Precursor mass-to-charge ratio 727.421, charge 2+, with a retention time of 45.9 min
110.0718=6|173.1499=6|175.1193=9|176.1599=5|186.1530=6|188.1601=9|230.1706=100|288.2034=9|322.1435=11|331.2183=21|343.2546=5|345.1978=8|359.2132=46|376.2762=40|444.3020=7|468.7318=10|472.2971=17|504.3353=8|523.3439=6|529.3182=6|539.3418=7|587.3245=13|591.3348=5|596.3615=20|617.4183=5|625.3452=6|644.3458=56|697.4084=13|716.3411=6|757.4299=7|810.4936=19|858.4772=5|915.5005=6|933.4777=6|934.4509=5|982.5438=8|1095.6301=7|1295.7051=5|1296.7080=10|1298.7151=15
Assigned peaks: 230.1706 [tag ion]; 331.2183 [a1]; 359.2132 [b1]; 376.2762 [y1]; 444.3020 [a2]; 472.2971 [b2]; 529.3182 [b3]; 539.3418 [y2]; 596.3615 [y3]; 644.3458 [b4]; 697.4084 [y4]; 757.4299 [b5]; 810.4936 [y5]; 858.4772 [b6]; 915.5005 [b7]; 982.5438 [y7]; 1095.6301 [y8]
Peptide call: [TMT6plex]-ELGDLTGYK[TMT6plex], almost certain
PTMs: a TMT 6/10/11-plex tag on the N-terminus and a TMT 6/10/11-plex tag on K9
Molecular formula: C60[13C]8H110N12[15N]2O20
Calculated monoisotopic mass: 1452.8230 Da
Intensity explained: 69%
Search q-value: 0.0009
Source protein: Immunoglobulin-like and fibronectin type III domain-containing protein 1 (Igfn1, Q3KNY0)
Residues: 1452-1460
Organism: Mus musculus
Neutral mass: 1452.827 Da
Order not fixed by the main ion series: none

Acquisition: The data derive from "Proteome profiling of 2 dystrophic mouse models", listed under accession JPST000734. Taxon: Mus musculus. Conditions of this sample: strain: C57BL/6 background; material: tibialis anterior muscle; health: mixed: healthy and Duchenne muscular dystrophy models; multiplexed genotypes: wild type, mdx, mdx52 (3 mice each); fraction: IEF fraction 32. The digestion used trypsin. These are HCD spectra acquired on Q Exactive.